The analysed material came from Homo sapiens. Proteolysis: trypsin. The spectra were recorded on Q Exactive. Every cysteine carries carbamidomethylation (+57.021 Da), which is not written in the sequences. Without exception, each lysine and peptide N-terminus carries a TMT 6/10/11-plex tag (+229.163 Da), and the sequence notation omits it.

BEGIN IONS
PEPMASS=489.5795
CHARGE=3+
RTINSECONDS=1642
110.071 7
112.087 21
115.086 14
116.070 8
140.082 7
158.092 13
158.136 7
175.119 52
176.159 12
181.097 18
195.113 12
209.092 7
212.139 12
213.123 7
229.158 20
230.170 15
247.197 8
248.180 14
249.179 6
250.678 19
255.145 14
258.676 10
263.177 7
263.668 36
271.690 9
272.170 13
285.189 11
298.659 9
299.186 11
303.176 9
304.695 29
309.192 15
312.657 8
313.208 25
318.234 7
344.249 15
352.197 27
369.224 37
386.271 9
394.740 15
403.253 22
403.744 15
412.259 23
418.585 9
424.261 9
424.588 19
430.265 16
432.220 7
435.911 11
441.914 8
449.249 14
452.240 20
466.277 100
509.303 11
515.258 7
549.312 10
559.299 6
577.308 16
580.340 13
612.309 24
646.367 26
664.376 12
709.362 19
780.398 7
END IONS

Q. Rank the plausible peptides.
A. RRT[+79.9663]PT[+79.9663]PPPR (prob. 99%)

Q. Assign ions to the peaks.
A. y1 (175.119); y2 (272.170); y3 (369.224); y4 (466.277); b1 (386.271); b2++ (271.690); y1-NH3 (158.092); y2-NH3 (255.145); y3-NH3 (352.197); y4-NH3 (449.249); y5-H3PO4 (549.312); y6-H3PO4 (646.367); b2-NH3++ (263.177); b3-H3PO4++ (313.208); b5-H3PO4++ (452.240); Imm-R-NH3 (112.087); whole tag (230.170)